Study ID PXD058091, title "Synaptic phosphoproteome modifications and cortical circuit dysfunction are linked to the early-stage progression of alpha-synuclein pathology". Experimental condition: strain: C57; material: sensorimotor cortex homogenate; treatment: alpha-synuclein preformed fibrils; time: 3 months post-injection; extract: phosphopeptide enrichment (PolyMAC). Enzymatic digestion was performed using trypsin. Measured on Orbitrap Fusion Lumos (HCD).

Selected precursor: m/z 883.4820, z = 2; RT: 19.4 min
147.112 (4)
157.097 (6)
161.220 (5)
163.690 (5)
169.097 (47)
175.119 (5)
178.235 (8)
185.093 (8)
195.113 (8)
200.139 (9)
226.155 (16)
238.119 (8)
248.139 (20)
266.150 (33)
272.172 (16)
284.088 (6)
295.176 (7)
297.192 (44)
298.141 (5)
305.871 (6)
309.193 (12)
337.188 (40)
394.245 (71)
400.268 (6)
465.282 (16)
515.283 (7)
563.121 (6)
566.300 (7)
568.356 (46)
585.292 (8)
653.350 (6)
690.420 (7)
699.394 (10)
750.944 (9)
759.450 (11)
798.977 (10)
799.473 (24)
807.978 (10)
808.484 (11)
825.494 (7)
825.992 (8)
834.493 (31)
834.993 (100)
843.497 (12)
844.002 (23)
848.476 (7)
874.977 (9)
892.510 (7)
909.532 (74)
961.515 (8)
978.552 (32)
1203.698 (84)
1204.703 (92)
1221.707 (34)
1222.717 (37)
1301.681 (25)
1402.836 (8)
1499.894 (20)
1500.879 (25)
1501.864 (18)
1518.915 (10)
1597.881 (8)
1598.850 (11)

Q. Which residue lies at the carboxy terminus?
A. That is arginine (R).

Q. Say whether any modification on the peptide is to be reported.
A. Yes. Modification(s): phosphorylation on S8.

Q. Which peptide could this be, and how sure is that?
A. {"APPAKPKS(+79.97)PLMPAKPR": "high"}

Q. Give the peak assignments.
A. 175.119 [y1], 272.172 [y2], 400.268 [y3], 568.356 [y5], 699.394 [y6], 909.532 [y8], 1301.681 [y11], 1597.881 [y14], 169.097 [b2], 266.150 [b3], 337.188 [b4], 465.282 [b5], 690.420 [b7], 892.510 [y8-17], 978.552 [y9-98], 1203.698 [y11-98], 1402.836 [y13-98], 1499.894 [y14-98], 798.977 [y15-98^2], 248.139 [b3-18], 759.450 [b8-98], 309.193 [a4], 834.493 [precursor-98^2], 874.977 [precursor-17^2], 195.113 [int PP], 200.139 [int AK], 226.155 [int KP], 297.192 [int PAK], 394.245 [int PPAK], 1204.703 [y11-98 iso1]

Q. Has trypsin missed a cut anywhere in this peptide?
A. 1 left uncut: after K7.